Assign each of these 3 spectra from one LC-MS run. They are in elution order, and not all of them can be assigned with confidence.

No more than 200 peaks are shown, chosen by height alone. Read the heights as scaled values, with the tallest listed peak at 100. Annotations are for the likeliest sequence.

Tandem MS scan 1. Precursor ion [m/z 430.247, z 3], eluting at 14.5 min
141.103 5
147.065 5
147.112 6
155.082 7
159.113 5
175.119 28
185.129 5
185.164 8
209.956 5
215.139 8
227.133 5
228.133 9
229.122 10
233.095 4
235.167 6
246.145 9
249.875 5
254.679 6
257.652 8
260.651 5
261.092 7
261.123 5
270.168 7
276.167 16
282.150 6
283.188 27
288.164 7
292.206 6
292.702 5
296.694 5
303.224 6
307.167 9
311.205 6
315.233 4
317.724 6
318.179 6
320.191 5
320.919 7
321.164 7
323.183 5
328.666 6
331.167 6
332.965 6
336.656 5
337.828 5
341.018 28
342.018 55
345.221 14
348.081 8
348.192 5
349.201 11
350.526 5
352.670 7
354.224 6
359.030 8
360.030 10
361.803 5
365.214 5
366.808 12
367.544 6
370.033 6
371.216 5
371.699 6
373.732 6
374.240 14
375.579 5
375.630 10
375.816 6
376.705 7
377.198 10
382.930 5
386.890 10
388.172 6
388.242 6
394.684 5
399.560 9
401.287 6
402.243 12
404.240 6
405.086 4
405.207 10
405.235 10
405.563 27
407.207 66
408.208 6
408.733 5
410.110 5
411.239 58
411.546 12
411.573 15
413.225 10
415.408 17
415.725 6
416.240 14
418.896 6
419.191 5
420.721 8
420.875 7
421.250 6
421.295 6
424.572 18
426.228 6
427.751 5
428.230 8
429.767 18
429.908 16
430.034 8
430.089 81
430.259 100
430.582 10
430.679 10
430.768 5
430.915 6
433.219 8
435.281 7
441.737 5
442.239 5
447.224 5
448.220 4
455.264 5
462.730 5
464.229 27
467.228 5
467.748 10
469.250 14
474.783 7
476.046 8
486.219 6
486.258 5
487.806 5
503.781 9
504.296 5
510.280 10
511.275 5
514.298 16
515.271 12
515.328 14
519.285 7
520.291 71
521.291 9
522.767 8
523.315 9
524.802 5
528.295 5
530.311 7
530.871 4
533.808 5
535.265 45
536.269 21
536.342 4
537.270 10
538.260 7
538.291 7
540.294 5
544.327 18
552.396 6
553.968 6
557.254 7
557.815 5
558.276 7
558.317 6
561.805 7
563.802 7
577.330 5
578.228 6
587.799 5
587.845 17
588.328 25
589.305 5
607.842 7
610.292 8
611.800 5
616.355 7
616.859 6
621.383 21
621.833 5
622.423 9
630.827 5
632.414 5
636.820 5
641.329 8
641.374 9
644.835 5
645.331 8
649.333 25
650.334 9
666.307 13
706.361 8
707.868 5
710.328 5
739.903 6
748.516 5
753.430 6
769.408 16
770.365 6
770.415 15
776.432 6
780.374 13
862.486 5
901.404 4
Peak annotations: no ion series assigned
Interpretation: unidentified

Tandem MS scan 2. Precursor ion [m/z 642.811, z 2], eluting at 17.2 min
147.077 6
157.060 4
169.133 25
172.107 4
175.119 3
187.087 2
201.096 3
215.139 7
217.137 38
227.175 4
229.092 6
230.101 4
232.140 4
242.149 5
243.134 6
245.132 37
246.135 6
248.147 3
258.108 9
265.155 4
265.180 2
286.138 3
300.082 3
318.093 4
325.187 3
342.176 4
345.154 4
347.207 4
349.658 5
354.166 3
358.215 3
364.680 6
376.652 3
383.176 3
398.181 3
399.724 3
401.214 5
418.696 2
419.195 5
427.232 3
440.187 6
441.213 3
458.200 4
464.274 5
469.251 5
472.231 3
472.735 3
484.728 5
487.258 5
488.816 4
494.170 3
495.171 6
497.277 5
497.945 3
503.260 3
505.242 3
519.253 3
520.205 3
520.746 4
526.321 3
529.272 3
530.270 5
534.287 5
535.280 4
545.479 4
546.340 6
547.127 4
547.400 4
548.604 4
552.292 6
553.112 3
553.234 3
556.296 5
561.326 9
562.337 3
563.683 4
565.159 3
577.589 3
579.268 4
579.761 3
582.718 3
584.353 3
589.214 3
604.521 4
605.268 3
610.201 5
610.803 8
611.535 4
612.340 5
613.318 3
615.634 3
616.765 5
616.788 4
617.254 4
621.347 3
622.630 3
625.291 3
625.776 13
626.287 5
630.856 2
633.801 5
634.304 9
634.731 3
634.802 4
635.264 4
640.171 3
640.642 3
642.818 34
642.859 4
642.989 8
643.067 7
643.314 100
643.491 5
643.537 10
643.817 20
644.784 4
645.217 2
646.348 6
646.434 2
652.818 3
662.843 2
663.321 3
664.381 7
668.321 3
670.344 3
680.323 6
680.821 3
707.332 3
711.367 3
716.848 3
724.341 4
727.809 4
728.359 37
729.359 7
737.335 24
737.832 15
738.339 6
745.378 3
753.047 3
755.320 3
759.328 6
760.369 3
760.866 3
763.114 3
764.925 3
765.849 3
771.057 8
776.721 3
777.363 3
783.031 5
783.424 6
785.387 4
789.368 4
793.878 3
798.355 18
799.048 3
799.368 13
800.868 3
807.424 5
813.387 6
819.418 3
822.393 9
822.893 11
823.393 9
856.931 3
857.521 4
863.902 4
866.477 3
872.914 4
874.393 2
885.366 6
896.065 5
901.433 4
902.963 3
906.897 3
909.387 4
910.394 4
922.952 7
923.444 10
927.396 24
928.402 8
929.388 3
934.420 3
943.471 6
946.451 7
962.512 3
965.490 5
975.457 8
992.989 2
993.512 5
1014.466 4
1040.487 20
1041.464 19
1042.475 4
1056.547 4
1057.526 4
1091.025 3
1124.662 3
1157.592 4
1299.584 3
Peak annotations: y2 +NK(+4) at 265.180 | y5 +GTE at 552.292 | y7 +MD at 798.355 | y8 +E at 927.396 | y9 +I at 1040.487 | y9++ at 520.746 | b2 +LM at 245.132 | b3 +I at 358.215 | b4 +E at 487.258 | y5-H2O at 534.287 | y8-H2O at 909.387 | b4-H2O at 469.251 | a2 at 217.137 | precursor-H2O++ at 633.801 | b2 13C at 246.135 | y8-H2O 13C at 910.394 | y8 13C at 928.402
Interpretation: LMIEMDGTENK(+4)
Match confidence: low

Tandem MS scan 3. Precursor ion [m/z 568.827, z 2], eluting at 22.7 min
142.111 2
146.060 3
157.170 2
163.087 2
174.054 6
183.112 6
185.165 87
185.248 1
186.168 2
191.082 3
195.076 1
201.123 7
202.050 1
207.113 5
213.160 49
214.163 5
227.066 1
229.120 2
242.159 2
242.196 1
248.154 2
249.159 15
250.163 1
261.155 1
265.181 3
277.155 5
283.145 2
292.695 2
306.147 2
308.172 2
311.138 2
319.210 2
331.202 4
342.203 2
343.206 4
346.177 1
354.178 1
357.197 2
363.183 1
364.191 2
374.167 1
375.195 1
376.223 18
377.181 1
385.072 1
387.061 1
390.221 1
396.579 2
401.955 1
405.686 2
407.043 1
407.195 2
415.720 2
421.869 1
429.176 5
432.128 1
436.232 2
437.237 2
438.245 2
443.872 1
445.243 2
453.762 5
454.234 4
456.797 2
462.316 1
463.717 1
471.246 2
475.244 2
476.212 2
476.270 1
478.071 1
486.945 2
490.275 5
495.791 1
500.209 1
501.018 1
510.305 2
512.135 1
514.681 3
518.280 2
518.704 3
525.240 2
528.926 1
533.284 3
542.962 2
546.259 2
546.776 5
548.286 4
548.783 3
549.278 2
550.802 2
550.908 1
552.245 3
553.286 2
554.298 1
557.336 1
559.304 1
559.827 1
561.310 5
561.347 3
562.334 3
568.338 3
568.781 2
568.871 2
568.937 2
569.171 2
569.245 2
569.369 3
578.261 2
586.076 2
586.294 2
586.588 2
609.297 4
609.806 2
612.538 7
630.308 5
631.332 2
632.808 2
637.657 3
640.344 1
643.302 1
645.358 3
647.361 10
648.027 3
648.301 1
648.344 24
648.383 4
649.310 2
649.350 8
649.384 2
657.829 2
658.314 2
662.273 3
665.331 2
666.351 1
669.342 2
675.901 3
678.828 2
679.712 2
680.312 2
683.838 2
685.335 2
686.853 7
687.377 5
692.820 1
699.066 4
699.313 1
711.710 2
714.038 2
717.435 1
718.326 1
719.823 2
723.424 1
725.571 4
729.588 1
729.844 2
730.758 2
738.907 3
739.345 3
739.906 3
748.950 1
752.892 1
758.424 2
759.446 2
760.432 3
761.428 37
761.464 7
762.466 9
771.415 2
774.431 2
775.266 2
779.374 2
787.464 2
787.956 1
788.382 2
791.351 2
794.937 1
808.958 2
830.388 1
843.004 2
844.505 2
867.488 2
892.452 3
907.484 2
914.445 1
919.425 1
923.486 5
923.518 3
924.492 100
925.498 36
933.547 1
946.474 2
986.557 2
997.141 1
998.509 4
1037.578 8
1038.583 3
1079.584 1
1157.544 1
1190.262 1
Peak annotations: y2 +SK(+8) at 242.159 | y3 +T at 343.206 | y4 +F at 490.275 | y5 +A at 561.310 | y6 +S at 648.344 | y7 +L at 761.428 | y8 +Y at 924.492 | y9 +L at 1037.578 | b2 +VL at 213.160 | b3 +Y at 376.223 | y8-NH3++ at 454.234 | a2 at 185.165 | internal LS-H2O at 183.112 | internal LS at 201.123 | internal LY-CO at 249.159 | internal LY at 277.155 | internal SAF at 306.147 | internal SAFT at 407.195 | a2 13C at 186.168 | b2 13C at 214.163 | internal LY-CO 13C at 250.163 | y6 13C at 649.350 | y8 13C at 925.498 | y9 13C at 1038.583
Interpretation: VLYLSAFTSK(+8)
Match confidence: high
Formula: C48[13C]6H85N9[15N]2O15
Intensity explained: 52%
Residues whose order the peaks leave open: S9-K10

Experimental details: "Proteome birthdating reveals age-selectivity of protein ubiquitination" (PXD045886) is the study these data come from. Source species: Homo sapiens. The study develops proteome birthdating, which barcodes proteins by their time of synthesis with NeuCode isotopic lysine labels, to measure turnover and the age distribution of ubiquitinated proteins in human cells. These two runs are vehicle (DMSO) treated replicates. Cell lysis in urea, trypsin or Lys-C digestion (S-Trap), optional Ke-GG antibody enrichment of ubiquitin remnant peptides or high-pH StageTip fractionation; nanoLC C18 120 min gradient on Orbitrap Fusion Lumos, DDA with 500K MS1 for NeuCode quantification. Sample conditions: treatment: vehicle (DMSO). Enzyme used for proteolysis: trypsin. Instrument: Orbitrap Fusion Lumos (fragmentation by HCD).